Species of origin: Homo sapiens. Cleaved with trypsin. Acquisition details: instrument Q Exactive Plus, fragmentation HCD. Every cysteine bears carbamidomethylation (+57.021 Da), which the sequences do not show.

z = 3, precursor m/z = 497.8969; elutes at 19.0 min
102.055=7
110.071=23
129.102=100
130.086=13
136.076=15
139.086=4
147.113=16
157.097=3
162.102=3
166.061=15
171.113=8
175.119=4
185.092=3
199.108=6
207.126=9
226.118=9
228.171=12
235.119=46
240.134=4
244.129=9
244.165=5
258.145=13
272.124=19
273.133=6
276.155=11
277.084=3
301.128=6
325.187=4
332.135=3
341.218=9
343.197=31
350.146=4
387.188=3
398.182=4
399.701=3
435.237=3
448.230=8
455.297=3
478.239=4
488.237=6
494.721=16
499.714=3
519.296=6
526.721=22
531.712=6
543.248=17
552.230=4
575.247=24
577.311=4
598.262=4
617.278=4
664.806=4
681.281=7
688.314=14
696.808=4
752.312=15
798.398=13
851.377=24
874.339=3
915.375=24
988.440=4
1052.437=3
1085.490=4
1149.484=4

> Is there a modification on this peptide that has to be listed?
Yes, this peptide has oxidation on M9.

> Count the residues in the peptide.
Its length is 12 residues.

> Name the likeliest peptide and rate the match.
VKDPHYAEM[Oxidation]EEK
Certainty: 99%

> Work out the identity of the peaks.
| m/z | ion |
|---|---|
| 102.055 | imm. E |
| 110.071 | imm. H |
| 129.102 | y1-H2O+ |
| 130.086 | y1-NH3+ |
| 136.076 | imm. Y |
| 147.113 | y1+ |
| 228.171 | b2+ |
| 258.145 | y2-H2O+ |
| 276.155 | y2+ |
| 325.187 | b3-H2O+ |
| 332.135 | y5-H2O++ |
| 343.197 | b3+ |
| 350.146 | int(DPH) |
| 387.188 | y3-H2O+ |
| 398.182 | int(PHY) |
| 478.239 | int(KDPH) |
| 488.237 | y4-CH4SO+ |
| 494.721 | y8-CH4SO++ |
| 526.721 | y8++ |
| 543.248 | y9-CH4SO++ |
| 552.230 | y4+ |
| 575.247 | y9++ |
| 577.311 | b5+ |
| 598.262 | int(PHYAE) |
| 617.278 | y5-CH4SO+ |
| 664.806 | y11-CH4SO++ |
| 681.281 | y5+ |
| 688.314 | y6-CH4SO+ |
| 696.808 | y11++ |
| 752.312 | y6+ |
| 851.377 | y7-CH4SO+ |
| 915.375 | y7+ |
| 988.440 | y8-CH4SO+ |
| 1052.437 | y8+ |
| 1085.490 | y9-CH4SO+ |
| 1149.484 | y9+ |

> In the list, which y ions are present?
y1, y2, y4, y5, y6, y7, y8, y9 and y11.